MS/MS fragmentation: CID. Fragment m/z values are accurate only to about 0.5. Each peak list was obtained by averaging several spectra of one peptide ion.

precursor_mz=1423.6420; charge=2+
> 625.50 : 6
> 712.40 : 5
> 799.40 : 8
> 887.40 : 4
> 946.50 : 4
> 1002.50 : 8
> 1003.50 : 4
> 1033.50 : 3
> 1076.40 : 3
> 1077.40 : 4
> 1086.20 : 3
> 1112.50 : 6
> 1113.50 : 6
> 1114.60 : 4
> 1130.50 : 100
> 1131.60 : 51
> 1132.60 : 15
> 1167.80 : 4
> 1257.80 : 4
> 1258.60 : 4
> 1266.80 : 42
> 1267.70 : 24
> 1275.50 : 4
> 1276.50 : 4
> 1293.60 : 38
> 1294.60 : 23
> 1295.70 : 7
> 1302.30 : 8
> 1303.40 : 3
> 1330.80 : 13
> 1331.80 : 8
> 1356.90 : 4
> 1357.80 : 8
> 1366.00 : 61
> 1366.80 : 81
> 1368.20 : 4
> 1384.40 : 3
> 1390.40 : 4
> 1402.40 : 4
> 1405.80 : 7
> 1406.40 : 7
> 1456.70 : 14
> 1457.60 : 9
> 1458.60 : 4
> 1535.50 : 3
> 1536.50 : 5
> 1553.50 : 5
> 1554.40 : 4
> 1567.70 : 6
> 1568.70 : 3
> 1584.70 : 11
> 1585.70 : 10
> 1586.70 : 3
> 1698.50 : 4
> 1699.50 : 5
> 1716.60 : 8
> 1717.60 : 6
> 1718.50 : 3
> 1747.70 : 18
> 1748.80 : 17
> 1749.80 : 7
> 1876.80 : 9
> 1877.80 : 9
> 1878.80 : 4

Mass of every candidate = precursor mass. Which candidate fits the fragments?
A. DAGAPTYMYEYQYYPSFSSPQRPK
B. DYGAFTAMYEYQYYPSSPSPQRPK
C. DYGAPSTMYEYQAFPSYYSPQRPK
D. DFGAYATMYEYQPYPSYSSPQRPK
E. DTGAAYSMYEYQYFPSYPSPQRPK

Candidate A. Matched ions (b and y): 20 for A, 5 for B, 6 for C, 6 for D and 5 for E.

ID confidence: 0.99
Annotation:
- y10, 1130.50
- y23 2+, 1366.00
- y10 13C, 1131.60
- y20 2+, 1266.80
- y11, 1293.60
- y11 13C, 1294.60
- y14, 1747.70
- y14 13C, 1748.80
- y12, 1456.70
- y22 2+, 1330.80
- y13, 1584.70
- y13 13C, 1585.70
- y15, 1876.80
- y12 13C, 1457.60
- y15 13C, 1877.80
- y7, 799.40
- b14, 1716.60
- y10-H2O, 1112.50
- b14 13C, 1717.60
- y13-NH3, 1567.70
- b13, 1553.50
- y6, 712.40
- b14-NH3, 1699.50
- b13-NH3, 1536.50
- b12, 1390.40
- y11-NH3, 1276.50
- y8, 946.50
- y11-H2O, 1275.50
- b13 13C, 1554.40
- y9, 1033.50
- y13-NH3 13C, 1568.70
- b13-H2O, 1535.50